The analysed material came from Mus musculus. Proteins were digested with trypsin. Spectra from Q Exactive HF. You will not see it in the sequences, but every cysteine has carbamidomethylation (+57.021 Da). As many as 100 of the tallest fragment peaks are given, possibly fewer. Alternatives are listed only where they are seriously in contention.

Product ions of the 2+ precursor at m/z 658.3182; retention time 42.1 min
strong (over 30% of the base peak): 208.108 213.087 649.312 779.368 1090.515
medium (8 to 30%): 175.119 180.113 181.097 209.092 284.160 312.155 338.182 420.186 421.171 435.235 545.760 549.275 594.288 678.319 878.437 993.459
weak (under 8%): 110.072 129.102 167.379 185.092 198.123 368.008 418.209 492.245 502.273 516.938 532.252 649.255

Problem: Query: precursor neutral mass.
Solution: Applying (m/z − 1.00728) × 2 yields 1314.622 Da.

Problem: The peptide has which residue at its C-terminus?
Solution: It is arginine (R).

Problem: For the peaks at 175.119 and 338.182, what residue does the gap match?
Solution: gap=163.063; residue=tyrosine (Y); residue mass=163.063

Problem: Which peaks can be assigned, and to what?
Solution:
175.12 y1
338.18 y2
435.24 y3
549.28 y4
678.32 y5
779.37 y6
878.44 y7
993.46 y8
1090.52 y9
545.76 y9 2+
594.29 y10 2+
418.21 y3-NH3
532.25 y4-NH3
208.11 b2-H2O
209.09 b2-NH3
420.19 b4-H2O
421.17 b4-NH3
198.12 a2
649.31 precursor-H2O 2+
185.09 PD-CO internal
213.09 PD internal
312.16 PDV internal

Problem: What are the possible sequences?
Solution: QPPDVTENPYR
Probability: 99%

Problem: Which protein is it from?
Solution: CWF19-like protein 1 (Cwf19l1, Q8CI33), residues 257 to 267.

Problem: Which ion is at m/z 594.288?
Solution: Peak m/z 594.288 -> y10 2+: the last 10 residues (PPDVTENPYR), charge 2+.